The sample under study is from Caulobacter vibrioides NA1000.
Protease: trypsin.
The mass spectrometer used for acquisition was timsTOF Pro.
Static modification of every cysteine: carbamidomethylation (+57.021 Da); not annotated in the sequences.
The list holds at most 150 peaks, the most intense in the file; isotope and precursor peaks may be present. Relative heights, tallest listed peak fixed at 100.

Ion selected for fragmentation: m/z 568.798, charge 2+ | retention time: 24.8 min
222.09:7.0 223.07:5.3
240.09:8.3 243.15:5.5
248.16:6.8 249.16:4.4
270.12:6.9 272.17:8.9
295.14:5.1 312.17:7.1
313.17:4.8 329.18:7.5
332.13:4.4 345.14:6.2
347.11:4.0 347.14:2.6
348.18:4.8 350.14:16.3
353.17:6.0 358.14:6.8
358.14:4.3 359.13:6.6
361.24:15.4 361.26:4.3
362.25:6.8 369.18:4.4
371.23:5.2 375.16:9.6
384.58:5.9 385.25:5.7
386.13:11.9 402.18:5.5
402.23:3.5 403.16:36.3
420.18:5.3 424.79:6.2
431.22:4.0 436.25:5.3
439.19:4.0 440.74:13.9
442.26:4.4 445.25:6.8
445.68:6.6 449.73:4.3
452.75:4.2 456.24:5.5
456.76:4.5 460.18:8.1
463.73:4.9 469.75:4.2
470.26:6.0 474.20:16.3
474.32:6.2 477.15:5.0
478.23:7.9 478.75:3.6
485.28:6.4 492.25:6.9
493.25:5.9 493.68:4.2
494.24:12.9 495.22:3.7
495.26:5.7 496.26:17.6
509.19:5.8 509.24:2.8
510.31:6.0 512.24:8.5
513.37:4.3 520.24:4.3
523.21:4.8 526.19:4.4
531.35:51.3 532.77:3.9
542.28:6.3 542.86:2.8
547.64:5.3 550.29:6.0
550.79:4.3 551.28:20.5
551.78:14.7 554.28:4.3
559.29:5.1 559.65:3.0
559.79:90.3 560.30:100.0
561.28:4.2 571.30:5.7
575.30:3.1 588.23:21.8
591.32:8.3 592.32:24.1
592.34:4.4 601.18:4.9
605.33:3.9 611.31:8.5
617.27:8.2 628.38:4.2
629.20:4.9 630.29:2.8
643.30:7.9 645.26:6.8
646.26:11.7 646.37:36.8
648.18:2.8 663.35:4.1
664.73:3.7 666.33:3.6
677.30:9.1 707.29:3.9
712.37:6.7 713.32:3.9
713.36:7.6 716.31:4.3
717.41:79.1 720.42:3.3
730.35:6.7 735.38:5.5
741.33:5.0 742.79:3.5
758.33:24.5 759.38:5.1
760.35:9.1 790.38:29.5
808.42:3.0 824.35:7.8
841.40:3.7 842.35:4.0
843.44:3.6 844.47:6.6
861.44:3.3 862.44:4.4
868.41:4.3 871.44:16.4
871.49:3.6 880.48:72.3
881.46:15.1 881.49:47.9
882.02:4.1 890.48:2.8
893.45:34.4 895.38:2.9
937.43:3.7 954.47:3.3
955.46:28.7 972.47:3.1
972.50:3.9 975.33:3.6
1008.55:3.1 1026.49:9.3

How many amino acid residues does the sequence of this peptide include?
10 residues in total.

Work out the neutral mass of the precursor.
Take the m/z, subtract 1.00728, multiply what remains by 2, and you get 1135.581 Da.

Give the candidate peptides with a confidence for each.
{"QQYADGLITK": 0.99}

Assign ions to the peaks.
240.09 b2-NH3; 248.16 y2; 350.14 int YAD; 361.24 y3; 402.18 b3-H2O; 403.16 b3-NH3; 420.18 b3; 440.74 y8++; 474.20 b4-NH3; 474.32 y4; 496.26 y9-NH3++; 531.35 y5; 559.79 prec-H2O++; 560.30 prec-NH3++; 588.23 b5-H2O; 645.26 b6-H2O; 646.26 b6-NH3; 646.37 y6; 717.41 y7; 758.33 b7-H2O; 871.44 b8-H2O; 880.48 y8; 881.49 y8 M+1; 972.47 b9-H2O

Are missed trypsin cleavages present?
No missed cleavages.

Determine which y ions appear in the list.
y2, y3, y4, y5, y6, y7 and y8.